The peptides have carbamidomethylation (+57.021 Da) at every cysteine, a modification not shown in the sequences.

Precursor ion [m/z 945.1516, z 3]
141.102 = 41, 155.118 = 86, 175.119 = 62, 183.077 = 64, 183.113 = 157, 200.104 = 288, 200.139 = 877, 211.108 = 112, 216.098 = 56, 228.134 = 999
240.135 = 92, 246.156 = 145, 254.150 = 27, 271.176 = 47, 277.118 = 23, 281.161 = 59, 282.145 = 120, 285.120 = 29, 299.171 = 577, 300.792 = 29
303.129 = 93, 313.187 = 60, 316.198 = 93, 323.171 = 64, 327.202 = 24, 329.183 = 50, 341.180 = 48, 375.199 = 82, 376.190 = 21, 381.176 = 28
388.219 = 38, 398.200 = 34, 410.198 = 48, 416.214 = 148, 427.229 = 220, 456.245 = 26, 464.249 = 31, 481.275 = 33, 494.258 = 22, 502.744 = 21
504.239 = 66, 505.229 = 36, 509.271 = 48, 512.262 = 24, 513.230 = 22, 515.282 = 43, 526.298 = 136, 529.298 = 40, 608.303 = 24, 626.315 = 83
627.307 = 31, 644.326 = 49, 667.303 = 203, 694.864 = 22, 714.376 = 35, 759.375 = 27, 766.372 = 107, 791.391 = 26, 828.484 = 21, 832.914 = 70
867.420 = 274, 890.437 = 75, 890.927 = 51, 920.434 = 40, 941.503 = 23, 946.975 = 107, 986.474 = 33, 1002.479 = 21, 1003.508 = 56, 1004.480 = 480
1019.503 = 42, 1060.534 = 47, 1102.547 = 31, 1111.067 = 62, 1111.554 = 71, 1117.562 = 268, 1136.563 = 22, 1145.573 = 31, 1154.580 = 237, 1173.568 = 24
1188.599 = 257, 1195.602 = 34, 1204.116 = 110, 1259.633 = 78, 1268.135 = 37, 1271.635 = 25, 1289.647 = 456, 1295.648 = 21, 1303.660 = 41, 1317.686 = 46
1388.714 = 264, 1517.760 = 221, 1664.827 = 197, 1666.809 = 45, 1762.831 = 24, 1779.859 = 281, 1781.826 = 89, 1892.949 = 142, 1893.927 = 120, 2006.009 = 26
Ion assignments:
ion	m/z
y1 +R	175.119
y2 +A	246.156
y3 +E	375.199
y4 +E	504.239
y5 +Y	667.303
y6 +V	766.372
y7 +T	867.420
y8 +H	1004.480
y8^2	502.744
y9 +L	1117.562
y10 +A	1188.599
y11 +T	1289.647
y12 +V	1388.714
y12^2	694.864
y13 +E	1517.760
y13^2	759.375
y14 +F	1664.827
y14^2	832.914
y15 +D	1779.859
y15^2	890.437
y16 +L	1892.949
y16^2	946.975
y17 +L	2006.009
y17^2	1003.508
y18^2 +N	1060.534
y19^2 +T	1111.067
y20^2 +S	1154.580
y21^2 +V	1204.116
y22^2 +Q	1268.135
y23^2 +A	1303.660
b2 +NL	228.134
b3 +A	299.171
b4 +Q	427.229
b5 +V	526.298
b7 +ST	714.376
b9 +NL	941.503
y8-18	986.474
y11-18	1271.635
y15-17	1762.831
y19-17^2	1102.547
y20-18^2	1145.573
y21-17^2	1195.602
y22-17^2	1259.633
b2-17	211.108
b3-18	281.161
b3-17	282.145
b4-17	410.198
b5-17	509.271
a2	200.139
a3	271.176
int AQ	200.104
int TN	216.098
int FE	277.118
int STN-18	285.120
int STN	303.129
int LAQ	313.187
int TNL	329.183
int QVST	416.214
int NLLD	456.245
int LDFE	505.229
Potential peptides:
1. NLAQVSTNLLDFEVTALHTVYEEAR	0.99
Chemical formula: C125H197N33O42; Bonds covered: 23 of 24; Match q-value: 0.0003; Measured neutral mass: 2832.433 Da; Stretches of unproven order: N1-L2

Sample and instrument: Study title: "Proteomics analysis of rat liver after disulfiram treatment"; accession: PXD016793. Biological source: Rattus norvegicus. Sample details: strain: Sprague-Dawley; material: liver; treatment: disulfiram; dose: 100 mg/kg body weight; medium: standard diet; time: 12 weeks. Protease used: trypsin. Note that the data were acquired on Q Exactive with HCD fragmentation.